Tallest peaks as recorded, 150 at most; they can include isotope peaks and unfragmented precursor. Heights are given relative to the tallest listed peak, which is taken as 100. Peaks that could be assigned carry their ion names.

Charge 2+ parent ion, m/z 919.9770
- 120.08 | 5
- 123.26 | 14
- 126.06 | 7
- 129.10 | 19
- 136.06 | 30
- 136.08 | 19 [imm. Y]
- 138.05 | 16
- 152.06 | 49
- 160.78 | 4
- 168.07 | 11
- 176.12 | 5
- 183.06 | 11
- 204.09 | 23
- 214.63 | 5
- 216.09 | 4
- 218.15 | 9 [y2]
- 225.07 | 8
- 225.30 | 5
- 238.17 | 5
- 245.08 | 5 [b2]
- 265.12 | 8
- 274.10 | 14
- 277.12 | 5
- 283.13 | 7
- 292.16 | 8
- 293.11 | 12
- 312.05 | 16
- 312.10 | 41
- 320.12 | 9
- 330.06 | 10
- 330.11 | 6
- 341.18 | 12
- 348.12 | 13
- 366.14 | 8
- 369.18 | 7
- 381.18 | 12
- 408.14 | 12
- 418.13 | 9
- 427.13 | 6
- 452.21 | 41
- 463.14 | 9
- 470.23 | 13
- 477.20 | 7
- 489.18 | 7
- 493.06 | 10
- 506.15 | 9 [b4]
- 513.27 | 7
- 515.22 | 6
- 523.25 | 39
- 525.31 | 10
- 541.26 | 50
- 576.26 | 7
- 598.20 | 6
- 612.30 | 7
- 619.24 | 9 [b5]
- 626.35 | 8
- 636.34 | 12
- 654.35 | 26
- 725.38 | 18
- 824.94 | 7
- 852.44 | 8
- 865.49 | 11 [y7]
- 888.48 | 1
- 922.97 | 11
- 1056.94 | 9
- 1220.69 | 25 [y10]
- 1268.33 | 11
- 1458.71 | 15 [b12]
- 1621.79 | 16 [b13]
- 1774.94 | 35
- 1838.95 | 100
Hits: {"DEM[+15.9949]NIEIIRNTLYKA": 0.90}
Formula: C79H131N21O27S; Calculated monoisotopic mass: 1837.9244 Da; Intensity explained: 12%; Bonds covered: 6 of 14; Protein match: V-type proton ATPase subunit d 1 (ATP6V0D1, P61421)

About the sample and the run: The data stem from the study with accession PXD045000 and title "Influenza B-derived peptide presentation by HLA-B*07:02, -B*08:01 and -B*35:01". The sample was prepared from Homo sapiens. Recorded for this sample: strain: C1R.B*35:01; material: B-lymphoblastoid cells; genotype: transfected with HLA-B*35:01; treatment: uninfected; extract: HLA class I peptides immunopurified with W6/32 antibody; fraction: pool 3. Data were acquired on peptides that had not been treated with a protease. Acquisition was done on Q Exactive.